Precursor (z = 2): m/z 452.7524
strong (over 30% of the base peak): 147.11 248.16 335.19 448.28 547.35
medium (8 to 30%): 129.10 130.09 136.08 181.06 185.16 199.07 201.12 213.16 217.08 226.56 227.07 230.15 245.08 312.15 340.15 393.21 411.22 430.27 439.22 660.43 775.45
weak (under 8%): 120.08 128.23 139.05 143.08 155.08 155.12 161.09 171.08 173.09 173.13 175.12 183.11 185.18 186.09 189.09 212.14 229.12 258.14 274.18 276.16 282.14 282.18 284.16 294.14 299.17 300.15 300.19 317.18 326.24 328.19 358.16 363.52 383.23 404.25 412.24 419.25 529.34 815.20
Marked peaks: 129.10: y1-18; 130.09: y1-17; 147.11: y1; 161.09: int ST-28; 171.08: int ST-18; 173.13: int IS-28; 183.11: int IS-18; 185.16: int LV-28; 189.09: int ST; 201.12: int IS; 213.16: int LV; 217.08: a2; 227.07: b2-18; 229.12: int DL; 230.15: y2-18; 245.08: b2; 248.16: y2; 274.18: y5^2; 282.18: int VIS-18; 300.19: int VIS; 317.18: y3-18; 326.24: int LVI; 328.19: int DLV; 335.19: y3; 340.15: b3-18; 358.16: b3; 430.27: y4-18; 439.22: b4-18; 448.28: y4; 529.34: y5-18; 547.35: y5; 660.43: y6; 775.45: y7
Possible sequences:
1) EDLVISTK [99%]
Modifications: none
Bond coverage: 7 of 7
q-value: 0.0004
Taxon: Fervidobacterium pennivorans
Stretches of unproven order: none

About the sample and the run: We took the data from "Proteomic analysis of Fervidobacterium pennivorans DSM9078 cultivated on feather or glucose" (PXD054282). The sample comes from Fervidobacterium pennivorans DSM 9078. Conditions of this sample: strain: DSM 9078; genome: CP003260. Digestion protease: trypsin. Analysis was carried out on Orbitrap Exploris 480.